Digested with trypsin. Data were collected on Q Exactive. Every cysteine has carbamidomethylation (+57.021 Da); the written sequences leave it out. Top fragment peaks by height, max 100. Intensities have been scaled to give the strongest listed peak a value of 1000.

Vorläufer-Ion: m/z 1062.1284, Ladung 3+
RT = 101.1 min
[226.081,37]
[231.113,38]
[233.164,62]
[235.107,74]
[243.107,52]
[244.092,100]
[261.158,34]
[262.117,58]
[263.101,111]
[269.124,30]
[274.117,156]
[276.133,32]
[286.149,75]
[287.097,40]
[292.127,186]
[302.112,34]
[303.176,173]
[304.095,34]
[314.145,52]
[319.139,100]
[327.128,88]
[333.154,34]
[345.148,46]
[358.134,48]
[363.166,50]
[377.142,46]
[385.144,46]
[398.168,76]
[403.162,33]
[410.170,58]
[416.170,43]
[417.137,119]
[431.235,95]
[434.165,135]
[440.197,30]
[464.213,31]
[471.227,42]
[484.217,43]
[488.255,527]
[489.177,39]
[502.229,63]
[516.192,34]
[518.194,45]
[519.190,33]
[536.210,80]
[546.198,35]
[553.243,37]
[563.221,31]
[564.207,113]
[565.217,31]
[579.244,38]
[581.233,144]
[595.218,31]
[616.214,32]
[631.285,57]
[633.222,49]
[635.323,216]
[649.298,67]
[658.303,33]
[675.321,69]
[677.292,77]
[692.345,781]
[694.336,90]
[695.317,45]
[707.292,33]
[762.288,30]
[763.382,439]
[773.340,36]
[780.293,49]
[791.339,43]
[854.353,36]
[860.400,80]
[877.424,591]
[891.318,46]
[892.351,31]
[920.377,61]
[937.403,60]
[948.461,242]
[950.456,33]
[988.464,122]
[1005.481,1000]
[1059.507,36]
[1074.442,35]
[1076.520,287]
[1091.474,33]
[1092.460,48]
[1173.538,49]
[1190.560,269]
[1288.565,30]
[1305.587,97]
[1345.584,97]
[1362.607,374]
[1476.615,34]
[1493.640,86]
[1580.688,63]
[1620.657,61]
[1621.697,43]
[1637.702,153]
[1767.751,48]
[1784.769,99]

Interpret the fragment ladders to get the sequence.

The precursor ion at m/z 1062.1284 carries charge 3+, so its neutral mass is 3183.363 Da.

y series, read from the C-terminus, starting from water plus a proton (19.018):
y2 303.176: +284.158 = tentatively Q + R, order unknown
y3 431.235: +128.059 = Q
y4 488.255: +57.020 = G
y5 635.323: +147.068 = F
y6 692.345: +57.022 = G
y7 763.382: +71.037 = A
y8 877.424: +114.042 = N
y9 948.461: +71.037 = A
y10 1005.481: +57.020 = G
y11 1076.520: +71.039 = A
y12 1190.560: +114.040 = N
y13 1305.587: +115.027 = D
y14 1362.607: +57.020 = G
y15 1493.640: +131.033 = M
y16 1580.688: +87.048 = S
y17 1637.702: +57.014 = G
y18 1784.769: +147.067 = F
MH+ exceeds the last y ion by 1399.60, corresponding to unidentified residues

The b series is read from the N-terminus and starts from a proton (1.007):
b? 319.139: +318.132 = unidentified residues
b? 434.165: +115.026 = D
b? 581.233: +147.068 = F
b? 937.403: +356.170 = unidentified residues

Given the precursor mass, the b ion at 937.403 and the y ion at 1784.769 break bonds that are 463.21 apart: unidentified residues

Reading, N- to C-terminus: <318.132>DF<356.170><463.21>FGSMGDNAGANAGFGQ<284.158> (unresolved stretches are given as masses).

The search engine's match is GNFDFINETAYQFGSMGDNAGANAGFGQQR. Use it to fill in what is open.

318.132 Da is GNF, whose residues add up to 318.133.
356.170 Da is INE, whose residues add up to 356.170.
463.21 Da is TAYQ, whose residues add up to 463.207.
284.158 Da is QR, whose residues add up to 284.160.
Peptide mass: 3183.374 Da (calculated).

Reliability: 99%
Matched peaks: int(NE-H2O) at 226.08 | int(FI-CO) at 233.16 | int(AY) at 235.11 | int(NAG) at 243.11 | int(NE) at 244.09 | int(FI) at 261.16 | int(NF) at 262.12 | int(FD) at 263.10 | int(QF) at 276.13 | y2-NH3 at 286.15 | int(GDN) at 287.10 | int(YQ) at 292.13 | b3-NH3 at 302.11 | y2 at 303.18 | int(MGD) at 304.10 | int(GQQ) at 314.15 | b3 at 319.14 | int(QFG) at 333.15 | int(GDNA) at 358.13 | int(AYQ) at 363.17 | int(NFD) at 377.14 | int(FDF) at 410.17 | b4-NH3 at 417.14 | y3 at 431.24 | b4 at 434.17 | int(TAYQ) at 464.21 | y4-NH3 at 471.23 | y4 at 488.26 | b5-H2O at 563.22 | b5-NH3 at 564.21 | b5 at 581.23 | y5 at 635.32 | y6-NH3 at 675.32 | b6-NH3 at 677.29 | y6 at 692.35 | y7 at 763.38 | b7-NH3 at 791.34 | y8-NH3 at 860.40 | y8 at 877.42 | b8-NH3 at 920.38 | b8 at 937.40 | y9 at 948.46 | y10-NH3 at 988.46 | y10 at 1005.48 | y11 at 1076.52 | b10-H2O at 1091.47 | b10-NH3 at 1092.46 | y12-NH3 at 1173.54 | y12 at 1190.56 | y13-NH3 at 1288.57 | y13 at 1305.59 | y14-NH3 at 1345.58 | y14 at 1362.61 | y15-NH3 at 1476.62 | y15 at 1493.64 | y16 at 1580.69 | y17 at 1637.70 | y18-NH3 at 1767.75 | y18 at 1784.77